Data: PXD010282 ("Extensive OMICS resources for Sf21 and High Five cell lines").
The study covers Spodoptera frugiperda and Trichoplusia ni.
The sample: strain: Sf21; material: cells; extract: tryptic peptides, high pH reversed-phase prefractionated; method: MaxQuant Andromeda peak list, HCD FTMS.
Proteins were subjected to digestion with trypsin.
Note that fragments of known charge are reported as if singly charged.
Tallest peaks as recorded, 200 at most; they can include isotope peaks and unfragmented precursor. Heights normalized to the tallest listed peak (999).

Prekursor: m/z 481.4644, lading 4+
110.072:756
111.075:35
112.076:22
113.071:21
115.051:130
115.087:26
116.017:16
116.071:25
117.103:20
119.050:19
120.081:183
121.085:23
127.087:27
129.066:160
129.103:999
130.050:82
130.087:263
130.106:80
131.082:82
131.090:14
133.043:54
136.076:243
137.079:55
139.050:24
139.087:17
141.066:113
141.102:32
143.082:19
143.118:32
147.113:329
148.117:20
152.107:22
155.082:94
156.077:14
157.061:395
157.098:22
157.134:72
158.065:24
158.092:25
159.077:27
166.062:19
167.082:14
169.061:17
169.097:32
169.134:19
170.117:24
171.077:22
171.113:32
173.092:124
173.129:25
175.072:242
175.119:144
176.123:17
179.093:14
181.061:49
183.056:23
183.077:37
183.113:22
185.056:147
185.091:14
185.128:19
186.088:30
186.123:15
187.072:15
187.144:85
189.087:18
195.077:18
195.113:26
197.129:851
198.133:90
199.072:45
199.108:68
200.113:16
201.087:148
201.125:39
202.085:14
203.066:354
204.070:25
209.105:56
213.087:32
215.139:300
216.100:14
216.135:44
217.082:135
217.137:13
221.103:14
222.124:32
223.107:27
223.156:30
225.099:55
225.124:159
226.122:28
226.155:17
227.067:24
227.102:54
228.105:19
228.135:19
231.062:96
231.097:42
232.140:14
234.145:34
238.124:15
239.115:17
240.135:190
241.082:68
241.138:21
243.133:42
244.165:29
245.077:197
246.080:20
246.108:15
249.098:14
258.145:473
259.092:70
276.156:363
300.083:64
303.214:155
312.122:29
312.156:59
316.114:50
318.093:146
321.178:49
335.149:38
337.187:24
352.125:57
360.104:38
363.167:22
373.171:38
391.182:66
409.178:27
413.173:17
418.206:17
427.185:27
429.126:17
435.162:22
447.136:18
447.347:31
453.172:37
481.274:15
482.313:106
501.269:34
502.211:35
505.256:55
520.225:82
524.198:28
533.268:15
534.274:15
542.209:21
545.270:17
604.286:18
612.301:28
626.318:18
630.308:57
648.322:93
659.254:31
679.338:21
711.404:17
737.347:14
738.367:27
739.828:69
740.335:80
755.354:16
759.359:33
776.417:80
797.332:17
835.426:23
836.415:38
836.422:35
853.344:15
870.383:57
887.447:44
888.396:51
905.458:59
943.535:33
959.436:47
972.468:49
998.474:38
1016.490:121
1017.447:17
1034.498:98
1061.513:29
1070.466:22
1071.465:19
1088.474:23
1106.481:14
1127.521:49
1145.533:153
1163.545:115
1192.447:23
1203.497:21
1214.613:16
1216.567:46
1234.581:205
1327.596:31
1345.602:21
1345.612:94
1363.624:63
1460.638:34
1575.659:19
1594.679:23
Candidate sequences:
* ELSDDEAEEEKKEDEK (confident)
Modifications: none
Formula: C77H123N19O38
Error: +0.4 ppm
Matched intensity: 37%
Backbone bonds with an ion: 13 of 15
Precursor neutral mass: 1921.828 Da
Marked peaks:
- y1-H2O, 129.103
- y2-H2O, 258.145
- y2, 276.156
- y1, 147.113
- a2, 215.139
- y1-NH3, 130.087
- y10, 1234.581
- b2-H2O, 225.124
- y9-H2O, 1145.533
- int. SDD, 318.093
- y8-H2O, 1016.490
- y9, 1163.545
- y8, 1034.498
- y11-H2O, 1345.612
- y5, 648.322
- y4, 520.225
- y1-H2O iso1, 130.106
- y12++ iso1, 740.335
- y6, 776.417
- y12++, 739.828
- y3, 391.182
- int. SDD-H2O, 300.083
- y11, 1363.624
- y7, 905.458
- b3-H2O, 312.156
- y5-H2O, 630.308
- y15-H2O++, 888.396
- int. DEA, 316.114
- y10-H2O, 1216.567
- y7-H2O, 887.447
- b2, 243.133
- int. DDE, 360.104
- y3-H2O, 373.171
- y4-H2O, 502.211
- y12-H2O, 1460.638
- int. KKED, 501.269
- b4-H2O, 427.185
- b5-H2O, 542.209
- y1 iso1, 148.117
- y13-H2O, 1575.659
- int. SDDE, 447.136
- y1-NH3 iso1, 131.090